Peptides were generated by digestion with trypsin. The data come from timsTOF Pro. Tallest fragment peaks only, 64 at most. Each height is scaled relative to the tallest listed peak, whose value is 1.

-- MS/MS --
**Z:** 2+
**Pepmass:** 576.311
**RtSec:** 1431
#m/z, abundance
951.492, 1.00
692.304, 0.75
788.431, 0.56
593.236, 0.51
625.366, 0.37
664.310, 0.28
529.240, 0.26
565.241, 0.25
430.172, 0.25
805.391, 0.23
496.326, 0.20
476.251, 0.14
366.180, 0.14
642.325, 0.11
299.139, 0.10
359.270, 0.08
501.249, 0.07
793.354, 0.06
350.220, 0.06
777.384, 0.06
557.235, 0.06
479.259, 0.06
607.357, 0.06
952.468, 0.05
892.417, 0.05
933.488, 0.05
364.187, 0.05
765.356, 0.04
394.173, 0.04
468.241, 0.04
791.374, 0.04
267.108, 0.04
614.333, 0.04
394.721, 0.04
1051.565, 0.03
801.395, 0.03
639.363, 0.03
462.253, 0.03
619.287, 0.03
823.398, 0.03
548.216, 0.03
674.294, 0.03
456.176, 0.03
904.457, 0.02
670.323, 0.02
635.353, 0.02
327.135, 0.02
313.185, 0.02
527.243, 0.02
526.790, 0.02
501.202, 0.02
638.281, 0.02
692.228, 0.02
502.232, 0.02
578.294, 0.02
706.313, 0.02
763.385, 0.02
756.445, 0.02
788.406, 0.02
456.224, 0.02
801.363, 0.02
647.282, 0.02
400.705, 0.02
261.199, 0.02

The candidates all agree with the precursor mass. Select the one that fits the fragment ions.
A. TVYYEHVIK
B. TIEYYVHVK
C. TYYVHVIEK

Candidate A. b and y ions matched in the spectrum: 12 for A, 0 for B and 5 for C.

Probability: 99%
Fragment assignments:
* 313.185 = y5++
* 350.220 = int. HVI
* 359.270 = y3+
* 364.187 = b3+
* 366.180 = int. EHV
* 394.721 = y6++
* 430.172 = int. YEH
* 456.176 = int. YYE
* 476.251 = y7++
* 479.259 = int. EHVI
* 496.326 = y4+
* 527.243 = b4+
* 529.240 = int. YEHV
* 593.236 = int. YYEH
* 607.357 = y5-H2O+
* 625.366 = y5+
* 638.281 = b5-H2O+
* 765.356 = a6+
* 788.431 = y6+
* 793.354 = b6+
* 892.417 = b7+
* 933.488 = y7-H2O+
* 951.492 = y7+